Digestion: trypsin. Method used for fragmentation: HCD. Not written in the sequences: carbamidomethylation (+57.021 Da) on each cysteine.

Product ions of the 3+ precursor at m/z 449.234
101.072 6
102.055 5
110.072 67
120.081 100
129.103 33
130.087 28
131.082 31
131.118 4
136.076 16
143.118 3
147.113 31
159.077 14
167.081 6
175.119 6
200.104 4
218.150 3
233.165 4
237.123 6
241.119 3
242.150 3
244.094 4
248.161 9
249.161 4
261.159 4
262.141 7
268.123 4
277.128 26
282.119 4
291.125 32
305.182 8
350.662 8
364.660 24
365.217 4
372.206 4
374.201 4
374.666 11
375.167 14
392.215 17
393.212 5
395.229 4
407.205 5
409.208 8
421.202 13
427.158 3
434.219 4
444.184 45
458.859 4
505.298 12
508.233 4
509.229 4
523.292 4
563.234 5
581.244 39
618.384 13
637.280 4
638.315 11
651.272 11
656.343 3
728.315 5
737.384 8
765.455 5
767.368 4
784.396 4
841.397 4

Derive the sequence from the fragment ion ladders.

A neutral mass of 1344.680 Da follows from the precursor at m/z 449.234 with charge 3+.

Start at 19.018 (water plus a proton) and follow the y series from the C-terminus:
y1 147.113: +128.095 = K
y2 248.161: +101.048 = T
y3 305.182: +57.021 = G
y4 392.215: +87.033 = S
y5 505.298: +113.083 = L/I
y6 618.384: +113.086 = L/I
y7 765.455: +147.071 = F
MH+ exceeds the last y ion by 580.23, corresponding to residues left unassigned

The b ladder begins at 1.007 (a proton) and is read from the N-terminus:
b ion 444.184: +443.177 = residues left unassigned
b ion 581.244: +137.060 = H
b ion 728.315: +147.071 = F
b ion 841.397: +113.082 = L/I

Sequence with mass gaps: {443.177}HFLLSGTK. Any L could be I.

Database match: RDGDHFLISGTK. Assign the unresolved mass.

RDGD accounts for the 443.177 gap (calc. 443.176).
Its calculated mass is 1344.679 Da, and the precursor gives 1344.680.

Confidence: 0.99
Identified fragments:
| m/z | ion |
|---|---|
| 110.072 | imm H |
| 120.081 | imm F |
| 129.103 | y1-H2O+ |
| 130.087 | y1-NH3+ |
| 131.082 | int GT-CO |
| 147.113 | y1+ |
| 159.077 | int GT |
| 233.165 | int FL-CO |
| 248.161 | y2+ |
| 261.159 | int FL |
| 282.119 | b5-H2O++ |
| 291.125 | b5++ |
| 305.182 | y3+ |
| 364.660 | b6++ |
| 374.201 | y4-H2O+ |
| 392.215 | y4+ |
| 421.202 | b7++ |
| 427.158 | b4-NH3+ |
| 444.184 | b4+ |
| 505.298 | y5+ |
| 563.234 | b5-H2O+ |
| 581.244 | b5+ |
| 618.384 | y6+ |
| 728.315 | b6+ |
| 765.455 | y7+ |
| 841.397 | b7+ |